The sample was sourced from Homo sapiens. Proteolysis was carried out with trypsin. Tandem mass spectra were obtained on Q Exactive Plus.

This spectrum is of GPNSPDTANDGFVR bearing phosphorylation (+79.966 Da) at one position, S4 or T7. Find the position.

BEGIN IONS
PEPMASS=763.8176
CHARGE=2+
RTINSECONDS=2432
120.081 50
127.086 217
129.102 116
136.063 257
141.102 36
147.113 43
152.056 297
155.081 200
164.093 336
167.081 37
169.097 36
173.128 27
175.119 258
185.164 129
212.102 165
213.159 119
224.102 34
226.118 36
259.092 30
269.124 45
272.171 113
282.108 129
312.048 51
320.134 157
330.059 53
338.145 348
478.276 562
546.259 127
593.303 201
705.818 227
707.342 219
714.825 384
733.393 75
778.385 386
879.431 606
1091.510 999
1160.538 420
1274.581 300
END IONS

The site turns out to be S4: GPNS(ph)PDTANDGFVR. It is S4, and not T7, that fits y10^2 at 546.259, y8 at 879.431 and y10 at 1091.510.

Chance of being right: 0.99
Explained peaks:
120.081  F immonium
127.086  a2
155.081  b2
175.119  y1
212.102  int(PN)
269.124  b3
338.145  b4-98
478.276  y4
546.259  y10^2
593.303  y5
707.342  y6
714.825  precursor-98^2
778.385  y7
879.431  y8
1091.510  y10
1160.538  y11-98
1274.581  y12-98